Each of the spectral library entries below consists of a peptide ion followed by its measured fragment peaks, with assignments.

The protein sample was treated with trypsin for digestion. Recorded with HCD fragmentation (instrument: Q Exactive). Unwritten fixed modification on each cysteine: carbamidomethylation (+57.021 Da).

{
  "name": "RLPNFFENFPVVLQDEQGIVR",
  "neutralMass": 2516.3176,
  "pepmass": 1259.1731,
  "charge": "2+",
  "peak_list": [[173.128, 57], [175.119, 398, "y1"], [183.149, 53], [200.139, 52], [201.123, 116], [211.144, 52], [218.150, 92], [228.134, 72], [229.118, 51], [262.119, 113], [270.193, 108, "b2"], [300.155, 92], [317.218, 66], [339.241, 82], [341.220, 55, "VLQ internal"], [374.241, 269], [375.204, 120], [424.256, 71], [453.284, 53], [462.234, 161], [481.279, 86, "b4"], [482.273, 279], [487.325, 214], [524.283, 58], [530.303, 54], [540.280, 69], [547.324, 77], [557.307, 162], [558.298, 135], [572.354, 286, "y5"], [575.319, 312], [586.394, 80], [643.390, 60], [653.372, 84], [670.393, 127], [671.388, 120], [673.324, 87], [688.404, 142], [701.394, 999, "y6"], [710.392, 86], [727.418, 79], [728.405, 153], [745.427, 90], [762.485, 51], [766.377, 69], [793.467, 53], [816.428, 57, "y7"], [819.511, 86], [886.547, 157], [887.044, 220], [904.469, 209, "b7"], [915.053, 235], [915.556, 367], [916.574, 59], [938.556, 58], [955.572, 70], [971.601, 90], [972.094, 148], [978.462, 120], [1010.600, 655], [1018.508, 73, "b8"], [1019.493, 63], [1028.659, 69], [1037.636, 60], [1054.627, 105], [1085.675, 53], [1106.570, 59], [1138.708, 90], [1158.702, 52], [1159.207, 122], [1165.573, 107, "b9"], [1168.688, 73], [1169.677, 61], [1227.080, 116], [1230.651, 71], [1231.133, 72], [1237.210, 59], [1237.664, 122], [1238.147, 119], [1242.633, 55], [1250.185, 122, "parent-H2O 2+"], [1250.664, 819, "parent-NH3 2+"], [1252.133, 257], [1348.831, 295], [1352.750, 99, "y12"], [1460.756, 61, "b12"], [1462.875, 257], [1463.881, 276], [1561.940, 53], [1562.963, 62], [1613.879, 112, "y14"], [1772.081, 142], [1773.087, 183], [1816.940, 303, "b15"], [1829.110, 230], [1830.102, 338], [1943.194, 91], [1946.011, 73, "b16"], [2037.079, 86, "y17"], [2344.245, 81]]
}
Match probability: 0.99

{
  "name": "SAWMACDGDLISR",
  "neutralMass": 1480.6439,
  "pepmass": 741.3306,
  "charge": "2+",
  "peak_list": [[120.081, 208], [129.103, 101], [131.082, 66, "a2"], [136.076, 186], [141.102, 117], [143.118, 99], [147.113, 74], [157.133, 47], [158.092, 72, "y1-NH3"], [159.077, 215, "b2"], [159.092, 999, "immonium W"], [169.097, 145], [175.119, 189, "y1"], [182.081, 103], [183.149, 81], [185.129, 72], [187.071, 410], [187.087, 147], [211.144, 110], [213.086, 77], [216.099, 76], [223.108, 53], [235.107, 101], [240.134, 132], [244.093, 49], [257.161, 153], [258.105, 94], [262.151, 192, "y2"], [263.103, 136], [266.150, 67], [282.181, 249], [284.160, 52], [285.155, 59], [286.140, 75, "GDL internal"], [290.132, 122], [297.109, 76], [298.176, 51], [318.127, 81], [345.156, 552, "b3"], [361.153, 64], [369.212, 138], [369.250, 63], [371.229, 53], [375.235, 70, "y3"], [376.187, 68], [395.266, 226], [397.246, 147], [438.307, 46], [440.290, 107], [450.270, 92], [464.284, 54], [466.302, 217], [468.282, 488], [476.197, 77, "b4"], [482.298, 239], [488.318, 109, "y4"], [521.689, 114], [535.323, 60], [536.339, 52], [539.320, 81], [547.225, 92], [553.328, 200], [555.350, 599], [562.329, 67], [563.355, 128], [581.366, 690], [598.772, 48], [607.381, 75], [611.728, 110], [612.227, 383], [624.408, 76], [634.394, 97], [652.403, 548], [660.368, 262, "y6"], [662.291, 56, "y11 2+"], [662.797, 57, "y11 2+ isotope"], [675.341, 72], [723.396, 63], [731.845, 51], [732.343, 61], [775.395, 215, "y7"], [794.417, 83], [831.432, 49], [907.390, 78], [915.396, 48], [935.424, 541, "y8"], [1006.461, 898, "y9"], [1035.454, 149], [1042.367, 60], [1054.344, 83], [1055.352, 121], [1106.495, 68], [1123.652, 80], [1125.388, 47], [1126.378, 116], [1137.504, 476, "y10"], [1195.538, 134], [1196.538, 232], [1222.431, 71], [1223.445, 228]]
}
Match probability: 0.99

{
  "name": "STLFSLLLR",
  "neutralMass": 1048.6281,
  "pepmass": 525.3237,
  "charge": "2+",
  "peak_list": [[74.061, 28, "immonium T"], [83.159, 11], [83.164, 41], [83.275, 18], [84.045, 25], [84.082, 20], [86.097, 999, "immonium L/I"], [95.729, 18], [96.871, 53], [96.878, 32], [98.061, 37], [101.071, 21], [102.055, 18], [116.071, 147], [120.081, 153, "immonium F"], [129.103, 25], [136.076, 48], [143.082, 140], [147.113, 17], [155.118, 51], [157.134, 17], [161.092, 240, "a2"], [171.077, 144, "b2-H2O"], [173.129, 29, "SL-CO internal"], [175.119, 140, "y1"], [183.113, 22, "SL-H2O internal"], [185.129, 10], [187.144, 60, "TL-CO internal"], [189.087, 289, "b2"], [197.129, 27, "TL-H2O internal"], [199.181, 20, "LL-CO internal"], [201.124, 17, "SL internal"], [215.140, 48, "TL internal"], [227.175, 17, "LL internal"], [233.165, 146, "LF-CO internal"], [235.145, 18], [239.139, 21], [256.166, 52], [261.160, 67, "LF internal"], [271.175, 32, "y2-NH3"], [284.161, 448, "b3-H2O"], [288.204, 94, "y2"], [298.140, 20], [302.171, 88, "b3"], [330.182, 29, "LFS-H2O internal"], [348.191, 26, "LFS internal"], [384.262, 16, "y3-NH3"], [401.287, 117, "y3"], [421.245, 22], [422.276, 20, "y7-H2O 2+"], [422.778, 23], [512.292, 20], [514.372, 144, "y4"], [516.315, 36, "parent-H2O 2+"], [601.404, 710, "y5"], [716.382, 36], [730.465, 31, "y6-H2O"], [731.455, 20], [748.471, 841, "y6"], [787.418, 65], [861.555, 378, "y7"], [886.491, 23]]
}
Match probability: 0.99

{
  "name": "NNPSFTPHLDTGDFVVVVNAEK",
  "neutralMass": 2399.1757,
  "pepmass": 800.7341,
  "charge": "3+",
  "peak_list": [[167.042, 151], [170.053, 80], [171.146, 56], [175.116, 47], [184.068, 531], [184.086, 46], [185.089, 62], [186.084, 45], [195.036, 252], [199.141, 55], [201.095, 131, "a2"], [201.119, 41], [212.063, 511, "b2-NH3"], [212.084, 43], [219.145, 38], [229.089, 540, "b2"], [229.114, 59], [235.114, 72], [258.145, 43, "y2-H2O"], [276.155, 48, "y2"], [299.167, 69], [309.119, 77, "b3-NH3"], [314.149, 45], [326.144, 53, "b3"], [347.193, 102, "y3"], [384.219, 37], [396.152, 46, "b4-NH3"], [398.240, 58], [415.198, 57], [433.209, 92, "PSFT internal"], [444.209, 47, "y4-NH3"], [461.236, 323, "y4"], [463.234, 62, "PHLD internal"], [546.766, 69], [560.305, 408, "y5"], [584.766, 134], [614.323, 40], [644.303, 65], [649.301, 67], [649.795, 47], [658.302, 129], [659.375, 566, "y6"], [667.322, 73, "PSFTPH internal"], [683.426, 70], [690.291, 43, "b13-NH3 2+"], [698.822, 57, "b13 2+"], [707.837, 102], [724.703, 67, "y20 3+"], [732.408, 56], [736.326, 81], [757.369, 89], [758.444, 822, "y7"], [764.334, 39], [770.448, 47], [780.402, 79], [795.395, 68], [806.901, 47], [813.367, 41, "b15-NH3 2+"], [821.924, 149, "y15 2+"], [836.976, 44], [847.419, 39], [849.469, 47], [857.513, 246, "y8"], [870.452, 421, "y16 2+"], [883.557, 47], [895.427, 58], [906.985, 42], [920.971, 94, "y17 2+"], [964.498, 110], [978.466, 53], [982.465, 40], [984.448, 60], [987.492, 45], [994.510, 97, "y18 2+"], [1004.583, 114, "y9"], [1021.039, 48], [1038.026, 147, "y19 2+"], [1077.552, 74, "y20-H2O 2+"], [1078.047, 165, "y20-NH3 2+"], [1086.554, 999, "y20 2+"], [1092.531, 56], [1106.529, 77], [1119.596, 38, "y10"], [1168.524, 107], [1176.621, 82, "y11"], [1205.598, 76], [1277.678, 90, "y12"], [1288.743, 83], [1304.672, 81], [1315.590, 96], [1379.592, 114, "b13-NH3"], [1392.701, 159, "y13"], [1414.663, 99], [1505.787, 111, "y14"], [1513.734, 72], [1526.659, 78, "b14-NH3"], [1612.809, 56], [1711.882, 44], [1712.864, 49], [1739.890, 110, "y16"]]
}
Match probability: 0.99